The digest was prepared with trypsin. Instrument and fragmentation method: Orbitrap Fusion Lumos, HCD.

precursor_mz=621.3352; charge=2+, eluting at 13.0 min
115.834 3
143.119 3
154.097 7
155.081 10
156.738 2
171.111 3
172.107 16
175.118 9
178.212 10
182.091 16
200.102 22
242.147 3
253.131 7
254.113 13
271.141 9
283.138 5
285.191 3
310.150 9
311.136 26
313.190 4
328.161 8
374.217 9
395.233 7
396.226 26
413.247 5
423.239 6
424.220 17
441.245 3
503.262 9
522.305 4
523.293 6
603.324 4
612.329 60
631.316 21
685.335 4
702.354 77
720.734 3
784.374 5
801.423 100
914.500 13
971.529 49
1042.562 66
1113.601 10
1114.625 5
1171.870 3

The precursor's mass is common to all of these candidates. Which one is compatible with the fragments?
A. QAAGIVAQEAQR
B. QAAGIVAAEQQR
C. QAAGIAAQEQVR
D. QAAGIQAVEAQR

QAAGIVAQEAQR, choice A. Matched ions (b and y): 14 for A, 12 for B, 10 for C and 12 for D.

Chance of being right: 99%
Ions assigned:
801.423,y7
702.354,y6
1042.562,y10
612.329,parent-H2O²⁺
971.529,y9
311.136,b4-NH3
200.102,b2
631.316,y5
424.220,b5-NH3
182.091,b2-H2O
172.107,a2
254.113,b3-NH3
914.500,y8
1113.601,y11
175.118,y1
374.217,y3
310.150,b4-H2O
503.262,y4
271.141,b3
328.161,b4
253.131,b3-H2O
423.239,b5-H2O
523.293,b6-NH3
313.190,int. AAGI
685.335,y6-NH3
522.305,b6-H2O
143.119,int. GI-CO
441.245,b5
171.111,int. GI